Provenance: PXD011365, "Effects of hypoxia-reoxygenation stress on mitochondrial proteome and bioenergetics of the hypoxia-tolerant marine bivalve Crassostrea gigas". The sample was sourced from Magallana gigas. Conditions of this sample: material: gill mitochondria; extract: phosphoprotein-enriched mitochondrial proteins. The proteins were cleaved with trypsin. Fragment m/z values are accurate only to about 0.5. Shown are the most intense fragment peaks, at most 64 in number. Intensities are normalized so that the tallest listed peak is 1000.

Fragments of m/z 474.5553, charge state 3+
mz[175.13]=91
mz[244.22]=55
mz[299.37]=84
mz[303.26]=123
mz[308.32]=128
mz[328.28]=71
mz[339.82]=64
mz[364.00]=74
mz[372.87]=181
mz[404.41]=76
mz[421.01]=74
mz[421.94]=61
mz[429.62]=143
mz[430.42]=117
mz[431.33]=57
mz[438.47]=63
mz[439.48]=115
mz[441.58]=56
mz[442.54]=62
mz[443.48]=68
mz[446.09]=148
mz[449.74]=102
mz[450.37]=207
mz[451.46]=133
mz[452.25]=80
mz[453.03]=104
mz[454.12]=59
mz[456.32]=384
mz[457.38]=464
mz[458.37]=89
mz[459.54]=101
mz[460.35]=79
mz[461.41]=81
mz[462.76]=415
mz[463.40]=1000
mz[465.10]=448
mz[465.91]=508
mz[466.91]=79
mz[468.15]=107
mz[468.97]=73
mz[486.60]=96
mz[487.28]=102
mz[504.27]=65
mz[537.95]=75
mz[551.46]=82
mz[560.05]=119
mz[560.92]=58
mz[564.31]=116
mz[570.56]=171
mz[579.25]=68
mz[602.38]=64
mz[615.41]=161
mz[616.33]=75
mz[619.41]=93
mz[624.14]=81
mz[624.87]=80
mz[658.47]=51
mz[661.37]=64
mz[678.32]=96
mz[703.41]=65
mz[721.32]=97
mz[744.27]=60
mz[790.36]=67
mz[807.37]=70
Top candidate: DRNTQENNFQR (prob. 99%)
Chemical formula: C56H88N22O22
Precursor error: -0.2 ppm
Intensity explained: 21%
Order not fixed by the main ion series: D1-T4
Fragment matches:
175.13,y1
299.37,b5-H2O 2+
303.26,y2
308.32,b5 2+
339.82,y5 2+
372.87,b6 2+
404.41,y6 2+
450.37,y3
468.15,y7 2+
487.28,b4
551.46,b9-H2O 2+
564.31,y4
615.41,b5 or b10-H2O 2+
661.37,y5-NH3
678.32,y5
807.37,y6